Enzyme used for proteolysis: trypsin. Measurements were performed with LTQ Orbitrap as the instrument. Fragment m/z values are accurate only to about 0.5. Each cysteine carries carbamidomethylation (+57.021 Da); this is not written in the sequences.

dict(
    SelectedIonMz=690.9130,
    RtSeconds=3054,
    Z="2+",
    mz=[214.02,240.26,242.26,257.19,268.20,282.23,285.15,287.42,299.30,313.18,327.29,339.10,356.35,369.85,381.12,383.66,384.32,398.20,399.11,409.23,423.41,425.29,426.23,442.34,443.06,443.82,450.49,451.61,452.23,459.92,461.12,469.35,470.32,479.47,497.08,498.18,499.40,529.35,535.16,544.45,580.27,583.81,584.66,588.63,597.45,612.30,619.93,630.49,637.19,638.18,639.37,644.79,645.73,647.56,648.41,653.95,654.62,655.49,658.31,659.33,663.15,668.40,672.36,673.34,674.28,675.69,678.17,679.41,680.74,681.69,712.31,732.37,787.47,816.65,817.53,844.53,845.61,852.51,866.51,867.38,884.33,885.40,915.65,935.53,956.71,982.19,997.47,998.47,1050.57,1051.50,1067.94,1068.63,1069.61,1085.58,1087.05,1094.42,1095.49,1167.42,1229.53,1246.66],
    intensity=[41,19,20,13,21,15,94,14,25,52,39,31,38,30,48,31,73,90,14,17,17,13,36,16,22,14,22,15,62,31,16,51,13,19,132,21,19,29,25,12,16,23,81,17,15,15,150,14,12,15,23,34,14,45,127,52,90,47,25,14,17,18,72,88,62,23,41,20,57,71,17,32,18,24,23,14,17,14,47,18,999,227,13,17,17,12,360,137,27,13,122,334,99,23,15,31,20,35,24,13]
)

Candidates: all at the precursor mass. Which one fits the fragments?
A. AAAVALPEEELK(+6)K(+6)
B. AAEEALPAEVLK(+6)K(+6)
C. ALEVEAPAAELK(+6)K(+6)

Which one? A, AAAVALPEEELK(+6)K(+6). Compare the matched b and y ions: 20 for A, 6 for B and 7 for C.

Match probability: 99%
Fragment annotation:
b3: 214.02
a4: 285.15
b4: 313.18
b5: 384.32
a6: 469.35
b6: 497.08
b6 isotope: 498.18
y4: 529.35
y10++: 584.66
y11++: 619.93
y5: 658.31
y5 isotope: 659.33
y7-H2O: 866.51
y7: 884.33
y7 isotope: 885.40
y8: 997.47
y8 isotope: 998.47
y9-H2O: 1050.57
y9: 1068.63
y9 isotope: 1069.61
b11: 1094.42
b11 isotope: 1095.49